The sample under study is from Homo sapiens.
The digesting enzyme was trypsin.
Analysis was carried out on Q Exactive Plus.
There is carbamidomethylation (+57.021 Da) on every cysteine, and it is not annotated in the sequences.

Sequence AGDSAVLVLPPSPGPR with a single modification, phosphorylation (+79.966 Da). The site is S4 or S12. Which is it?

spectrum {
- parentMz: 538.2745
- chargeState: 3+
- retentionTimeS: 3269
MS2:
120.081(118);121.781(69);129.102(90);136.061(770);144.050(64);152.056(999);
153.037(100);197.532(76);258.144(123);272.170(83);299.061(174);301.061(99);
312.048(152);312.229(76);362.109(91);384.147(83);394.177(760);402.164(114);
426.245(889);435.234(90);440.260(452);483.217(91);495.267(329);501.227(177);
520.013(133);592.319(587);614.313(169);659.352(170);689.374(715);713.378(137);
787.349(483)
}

y7++ at 394.177, b6 at 501.227 and y7 at 787.349 will fit S12 but will not fit S4. It is on S12, making the peptide AGDSAVLVLPPS(+79.97)PGPR.

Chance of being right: 0.99
Peaks accounted for:
y4: 426.25
y7++: 394.18
y7-H3PO4: 689.37
y6-H3PO4: 592.32
y7: 787.35
y5-H3PO4: 495.27
b6: 501.23
b7: 614.31
b8: 713.38
int(SAV): 258.14
b5: 402.16
b6-H2O: 483.22
int(PPS(+79.97)): 362.11
y2: 272.17
b5-H2O: 384.15
int(VLV): 312.23